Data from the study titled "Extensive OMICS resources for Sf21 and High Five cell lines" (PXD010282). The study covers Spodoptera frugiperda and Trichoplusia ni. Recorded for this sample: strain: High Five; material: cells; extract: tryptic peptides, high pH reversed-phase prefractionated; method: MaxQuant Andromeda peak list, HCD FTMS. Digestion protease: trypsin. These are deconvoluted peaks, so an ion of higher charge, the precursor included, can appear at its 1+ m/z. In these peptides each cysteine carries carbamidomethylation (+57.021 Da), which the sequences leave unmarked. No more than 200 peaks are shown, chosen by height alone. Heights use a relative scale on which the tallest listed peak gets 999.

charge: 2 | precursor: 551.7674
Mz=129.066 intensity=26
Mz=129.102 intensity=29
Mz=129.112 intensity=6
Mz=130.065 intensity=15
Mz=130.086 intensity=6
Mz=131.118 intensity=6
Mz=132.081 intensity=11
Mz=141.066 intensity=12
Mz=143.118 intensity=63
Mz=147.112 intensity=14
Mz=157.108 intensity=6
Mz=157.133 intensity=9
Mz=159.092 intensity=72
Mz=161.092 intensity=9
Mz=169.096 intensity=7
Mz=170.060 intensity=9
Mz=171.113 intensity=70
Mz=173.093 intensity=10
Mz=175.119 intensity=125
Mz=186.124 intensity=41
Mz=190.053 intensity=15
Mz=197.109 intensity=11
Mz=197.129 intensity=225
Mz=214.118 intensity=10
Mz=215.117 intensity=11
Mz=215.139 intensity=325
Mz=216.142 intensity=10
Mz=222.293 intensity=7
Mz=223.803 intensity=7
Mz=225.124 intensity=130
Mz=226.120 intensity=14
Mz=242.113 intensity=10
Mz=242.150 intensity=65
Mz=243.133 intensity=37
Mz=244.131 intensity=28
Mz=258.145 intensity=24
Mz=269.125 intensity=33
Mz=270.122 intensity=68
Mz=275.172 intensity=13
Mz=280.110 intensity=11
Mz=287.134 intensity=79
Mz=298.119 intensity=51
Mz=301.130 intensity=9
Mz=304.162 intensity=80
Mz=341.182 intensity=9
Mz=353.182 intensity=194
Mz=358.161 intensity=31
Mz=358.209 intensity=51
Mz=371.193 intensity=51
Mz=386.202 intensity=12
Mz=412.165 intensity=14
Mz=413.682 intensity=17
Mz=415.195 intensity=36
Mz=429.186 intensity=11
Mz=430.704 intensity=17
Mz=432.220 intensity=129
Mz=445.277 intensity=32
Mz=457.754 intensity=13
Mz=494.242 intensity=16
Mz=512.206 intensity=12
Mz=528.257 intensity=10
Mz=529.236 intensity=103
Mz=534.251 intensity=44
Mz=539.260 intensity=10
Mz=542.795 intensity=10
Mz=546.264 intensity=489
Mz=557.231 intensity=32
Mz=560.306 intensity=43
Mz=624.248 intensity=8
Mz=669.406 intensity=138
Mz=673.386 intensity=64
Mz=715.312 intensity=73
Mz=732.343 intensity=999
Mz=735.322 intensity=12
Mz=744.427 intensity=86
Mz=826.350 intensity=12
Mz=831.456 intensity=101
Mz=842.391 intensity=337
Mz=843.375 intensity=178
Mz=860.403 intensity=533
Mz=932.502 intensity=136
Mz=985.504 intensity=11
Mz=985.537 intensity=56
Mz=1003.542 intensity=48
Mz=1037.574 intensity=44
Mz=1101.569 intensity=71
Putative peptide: ELQWNQER (prob. 99%)
Chemical formula: C47H71N15O16 | Monoisotopic mass: 1101.5203 Da | Precursor mass error: -0.1 ppm | Explained intensity: 68% | Bonds covered: 6 of 7 | Order taken from the database: E1-L2
Peaks accounted for: 157.11 y1-H2O; 159.09 Imm-W; 175.12 y1; 215.14 a2; 216.14 a2 iso1; 225.12 b2-H2O; 242.15 internal-LQ; 243.13 b2; 287.13 y2-NH3; 301.13 internal-WN; 304.16 y2; 353.18 b3-H2O; 358.16 y5-NH3++; 371.19 b3; 415.20 y3-NH3; 429.19 internal-QWN; 430.70 y6++; 432.22 y3; 528.26 y4-H2O; 529.24 y4-NH3; 539.26 b4-H2O; 546.26 y4; 715.31 y5-NH3; 732.34 y5; 842.39 y6-H2O; 843.38 y6-NH3; 860.40 y6